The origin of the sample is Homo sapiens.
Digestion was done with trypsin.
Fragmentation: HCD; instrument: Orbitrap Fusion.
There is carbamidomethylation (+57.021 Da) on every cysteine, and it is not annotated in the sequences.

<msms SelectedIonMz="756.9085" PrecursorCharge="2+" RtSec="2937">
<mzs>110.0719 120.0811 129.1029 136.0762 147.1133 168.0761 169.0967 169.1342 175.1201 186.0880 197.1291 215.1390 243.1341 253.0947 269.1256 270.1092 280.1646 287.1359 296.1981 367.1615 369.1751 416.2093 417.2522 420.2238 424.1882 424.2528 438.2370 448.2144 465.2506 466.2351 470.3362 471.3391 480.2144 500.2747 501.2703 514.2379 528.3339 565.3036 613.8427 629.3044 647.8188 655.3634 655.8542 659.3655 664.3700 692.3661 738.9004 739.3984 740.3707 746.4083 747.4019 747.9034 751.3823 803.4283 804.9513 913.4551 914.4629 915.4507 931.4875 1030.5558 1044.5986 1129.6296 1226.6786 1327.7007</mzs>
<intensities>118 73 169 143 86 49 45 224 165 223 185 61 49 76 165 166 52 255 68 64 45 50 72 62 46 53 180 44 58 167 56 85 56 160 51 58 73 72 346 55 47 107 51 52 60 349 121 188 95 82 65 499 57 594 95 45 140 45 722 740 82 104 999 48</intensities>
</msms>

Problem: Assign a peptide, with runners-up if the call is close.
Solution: QGTPVVQGSLELER (confidence 0.99)

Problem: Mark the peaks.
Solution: 1226.68 = y11 | 1030.56 = y9 | 931.49 = y8 | 803.43 = y7 | 747.90 = prec-H2O^2 | 692.37 = b7-H2O | 613.84 = y11^2 | 287.14 = b3 | 169.13 = internal PV-CO | 186.09 = b2 | 197.13 = internal PV | 466.24 = b5-NH3 | 270.11 = b3-NH3 | 175.12 = y1 | 269.13 = b3-H2O | 914.46 = y8-NH3 | 655.36 = y12-H2O^2 | 1129.63 = y10 | 746.41 = y6 | 417.25 = y3 | 296.20 = internal PVV | 367.16 = b4-NH3 | 215.14 = internal LE-CO | 664.37 = y12^2 | 465.25 = b5-H2O | 655.85 = y12-NH3^2 | 168.08 = b2-H2O | 243.13 = internal LE

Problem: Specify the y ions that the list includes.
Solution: y1, y3, y6, y7, y8, y9, y10, y11 and y12.

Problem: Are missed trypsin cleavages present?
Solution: Missed cleavages: none.

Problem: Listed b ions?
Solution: b2 and b3.

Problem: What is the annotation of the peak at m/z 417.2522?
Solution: You are looking at y3 at m/z 417.2522, which corresponds to the last 3 residues (LER), charge 1+.